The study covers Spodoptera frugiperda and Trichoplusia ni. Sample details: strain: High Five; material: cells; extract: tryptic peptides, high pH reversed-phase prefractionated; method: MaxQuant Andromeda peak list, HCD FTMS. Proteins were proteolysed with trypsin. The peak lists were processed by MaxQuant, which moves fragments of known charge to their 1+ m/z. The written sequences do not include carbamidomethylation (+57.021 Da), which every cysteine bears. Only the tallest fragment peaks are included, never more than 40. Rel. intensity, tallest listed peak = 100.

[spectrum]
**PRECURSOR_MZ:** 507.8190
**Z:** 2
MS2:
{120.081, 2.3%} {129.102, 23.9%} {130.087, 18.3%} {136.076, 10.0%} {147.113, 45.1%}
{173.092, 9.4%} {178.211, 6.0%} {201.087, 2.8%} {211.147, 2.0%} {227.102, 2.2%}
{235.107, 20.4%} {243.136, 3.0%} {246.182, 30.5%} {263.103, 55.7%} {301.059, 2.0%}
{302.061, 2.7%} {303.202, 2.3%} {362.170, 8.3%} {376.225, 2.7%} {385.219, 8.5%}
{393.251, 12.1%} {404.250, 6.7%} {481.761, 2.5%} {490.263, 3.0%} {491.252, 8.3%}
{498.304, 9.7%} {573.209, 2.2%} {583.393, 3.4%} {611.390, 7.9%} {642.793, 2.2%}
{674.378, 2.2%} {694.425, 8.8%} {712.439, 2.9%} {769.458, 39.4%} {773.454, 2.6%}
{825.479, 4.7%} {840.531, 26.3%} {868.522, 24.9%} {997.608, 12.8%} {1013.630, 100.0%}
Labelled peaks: y1 at 147.113 | b7 at 769.458 | y2 at 246.182 | y8-H2O at 840.531 | b8 at 868.522 | y1-H2O at 129.102 | y1-NH3 at 130.087 | b4 at 498.304 | b6-H2O at 694.425 | b3 at 385.219 | b5 at 611.390 | y4 at 404.250 | a5 at 583.393 | b6 at 712.439 | b7-H2O++ at 376.225 | y3 at 303.202
Peptide call: RLDLITGVK
Est. probability: 99%
Other candidates: none in contention
PTMs: none
Explained intensity: 48%
Cleavages seen: 6 of 8
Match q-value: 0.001
Protein: 17S U2 SnRNP complex component HTATSF1 (LOC113492464, A0A7E5VBV9)
Position in protein: 231-239
Neutral mass: 1013.623 Da
Order taken from the database: R1-D3